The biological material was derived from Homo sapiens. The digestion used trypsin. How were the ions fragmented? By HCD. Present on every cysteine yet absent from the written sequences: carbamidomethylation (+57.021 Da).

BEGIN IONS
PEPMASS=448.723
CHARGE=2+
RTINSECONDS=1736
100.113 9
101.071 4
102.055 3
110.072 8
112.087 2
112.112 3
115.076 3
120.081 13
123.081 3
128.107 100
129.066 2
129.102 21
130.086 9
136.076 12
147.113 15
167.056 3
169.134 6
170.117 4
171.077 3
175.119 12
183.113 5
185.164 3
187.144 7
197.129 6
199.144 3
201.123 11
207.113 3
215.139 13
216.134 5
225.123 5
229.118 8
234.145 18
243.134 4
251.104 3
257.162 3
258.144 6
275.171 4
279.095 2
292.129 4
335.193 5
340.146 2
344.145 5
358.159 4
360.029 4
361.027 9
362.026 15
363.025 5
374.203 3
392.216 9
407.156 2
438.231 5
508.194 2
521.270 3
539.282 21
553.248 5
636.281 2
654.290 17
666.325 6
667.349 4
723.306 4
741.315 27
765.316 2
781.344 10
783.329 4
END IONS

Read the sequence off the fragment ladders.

The 2+ precursor at m/z 448.723 corresponds to a neutral mass of 895.431 Da.

The y-ion series, read from the C-terminus, with a start of 19.018 (water plus a proton):
y1 147.113: +128.095 = K
y2 234.145: +87.032 = S
y3 335.193: +101.048 = T
y4 392.216: +57.023 = G
y5 539.282: +147.066 = F
MH+ minus the last y ion: 357.16 = residues not identified by this step

b-ion series, N-terminus onward, starting at 1.007 (a proton):
b2 243.134: +242.127 = a gap (could be E + L/I, or K + N, in either order)
b3 358.159: +115.025 = D

Partial sequence: <gap 242.127>DFGTSK.

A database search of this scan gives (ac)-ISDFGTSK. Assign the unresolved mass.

Gap 242.127 -> (ac)-IS (242.127)
Total: 895.429 Da calculated, 895.431 Da from the precursor.

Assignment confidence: 0.99
Peaks accounted for: {"120.081": "F immonium", "128.107": "a1", "129.102": "y1-H2O", "130.086": "y1-NH3", "147.113": "y1", "215.139": "a2", "216.134": "y2-H2O", "225.123": "b2-H2O", "234.145": "y2", "243.134": "b2", "335.193": "y3", "358.159": "b3", "374.203": "y4-H2O", "392.216": "y4", "407.156": "int(SDFG)", "521.270": "y5-H2O", "539.282": "y5"}